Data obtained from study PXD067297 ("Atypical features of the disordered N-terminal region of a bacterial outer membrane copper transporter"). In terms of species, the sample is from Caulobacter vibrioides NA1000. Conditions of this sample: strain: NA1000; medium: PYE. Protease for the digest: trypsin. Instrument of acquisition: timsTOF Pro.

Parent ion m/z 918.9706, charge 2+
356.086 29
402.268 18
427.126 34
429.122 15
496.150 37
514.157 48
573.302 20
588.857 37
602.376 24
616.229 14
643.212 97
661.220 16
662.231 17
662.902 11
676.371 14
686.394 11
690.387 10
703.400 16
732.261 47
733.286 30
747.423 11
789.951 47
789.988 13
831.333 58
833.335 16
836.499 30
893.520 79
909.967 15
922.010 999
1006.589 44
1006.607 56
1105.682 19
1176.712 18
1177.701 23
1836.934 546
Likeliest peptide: C(pyrocam)DPASFAVLGPHTVALAK [medium]
Neutral mass: 1835.927 Da
Fragment ions:
1836.934 → p
643.212 → b6-H2O
893.520 → y9
831.333 → b8
1006.607 → y10
514.157 → b5
789.951 → y16 2+
732.261 → b7
496.150 → b5-H2O
588.857 → y12 2+
427.126 → b4
836.499 → y8
356.086 → b3
602.376 → y6
573.302 → PASFAV internal
1105.682 → y11
1176.712 → y12
402.268 → y4
661.220 → b6
909.967 → p-H2O 2+